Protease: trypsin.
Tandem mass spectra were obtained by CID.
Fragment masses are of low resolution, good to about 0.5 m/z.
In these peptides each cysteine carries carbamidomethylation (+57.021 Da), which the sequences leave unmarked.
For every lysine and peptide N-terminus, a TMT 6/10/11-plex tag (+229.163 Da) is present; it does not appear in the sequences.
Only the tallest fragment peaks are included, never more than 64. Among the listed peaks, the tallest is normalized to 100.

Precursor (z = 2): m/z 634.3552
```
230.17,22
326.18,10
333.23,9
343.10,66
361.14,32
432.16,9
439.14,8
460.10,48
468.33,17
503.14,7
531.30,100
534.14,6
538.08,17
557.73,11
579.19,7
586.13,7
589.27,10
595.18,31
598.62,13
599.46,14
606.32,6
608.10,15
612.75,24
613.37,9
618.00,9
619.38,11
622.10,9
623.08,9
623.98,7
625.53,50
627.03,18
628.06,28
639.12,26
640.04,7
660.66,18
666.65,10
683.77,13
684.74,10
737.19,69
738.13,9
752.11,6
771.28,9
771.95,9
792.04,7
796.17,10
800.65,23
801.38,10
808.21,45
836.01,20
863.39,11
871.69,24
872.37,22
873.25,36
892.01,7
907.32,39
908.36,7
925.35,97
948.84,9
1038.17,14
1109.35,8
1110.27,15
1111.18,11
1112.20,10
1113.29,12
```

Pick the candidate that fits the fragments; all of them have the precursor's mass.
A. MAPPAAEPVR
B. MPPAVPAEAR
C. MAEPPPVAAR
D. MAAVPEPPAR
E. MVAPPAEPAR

E, MVAPPAEPAR.

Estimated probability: 99%
Identified fragments: a1 (333.23), y3 (343.10), b1 (361.14), a2 (432.16), b2 (460.10), a3 (503.14), b3 (531.30), y6-H2O (622.10), y6-NH3 (623.08), parent-H2O^2 (625.53), b4 (628.06), y7 (737.19), y7 iso1 (738.13), b6 (796.17), y8 (808.21), y9 (907.32), y9 iso1 (908.36), b7 (925.35)